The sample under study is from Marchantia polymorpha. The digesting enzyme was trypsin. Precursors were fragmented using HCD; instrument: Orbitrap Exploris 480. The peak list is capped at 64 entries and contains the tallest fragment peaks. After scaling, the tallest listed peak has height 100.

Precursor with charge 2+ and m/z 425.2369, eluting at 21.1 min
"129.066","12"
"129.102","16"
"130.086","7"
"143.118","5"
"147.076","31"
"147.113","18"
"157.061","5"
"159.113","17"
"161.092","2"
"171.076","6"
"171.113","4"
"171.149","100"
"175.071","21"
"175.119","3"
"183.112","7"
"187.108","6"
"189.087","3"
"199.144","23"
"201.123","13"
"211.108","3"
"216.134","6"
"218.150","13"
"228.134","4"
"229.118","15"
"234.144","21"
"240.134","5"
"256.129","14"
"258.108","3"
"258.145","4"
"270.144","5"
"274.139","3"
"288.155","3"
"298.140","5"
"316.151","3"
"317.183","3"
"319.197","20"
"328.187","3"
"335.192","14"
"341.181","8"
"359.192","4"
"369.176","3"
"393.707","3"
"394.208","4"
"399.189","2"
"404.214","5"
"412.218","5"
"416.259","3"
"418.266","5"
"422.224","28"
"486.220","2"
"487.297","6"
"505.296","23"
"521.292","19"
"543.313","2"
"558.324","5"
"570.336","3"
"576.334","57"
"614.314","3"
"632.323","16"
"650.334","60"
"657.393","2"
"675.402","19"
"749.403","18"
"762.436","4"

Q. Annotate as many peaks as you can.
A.
- y1, 147.113
- y2, 218.150
- y3, 319.197
- y4, 418.266
- y5, 505.296
- y6, 576.334
- y7, 675.402
- y8, 762.436
- b2, 175.071
- b3, 274.139
- b7, 632.323
- y1-H2O, 129.102
- y1-NH3, 130.086
- y2-NH3, 201.123
- y6-H2O, 558.324
- y7-H2O, 657.393
- b2-H2O, 157.061
- b3-H2O, 256.129
- b7-H2O, 614.314
- a2, 147.076
- int(SVA-H2O), 240.134
- int(SVA), 258.145
- int(SVT-H2O), 270.144
- int(SVT), 288.155
- int(ASVT), 359.192

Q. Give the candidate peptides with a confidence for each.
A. SSVASVTAK
Confidence: 99%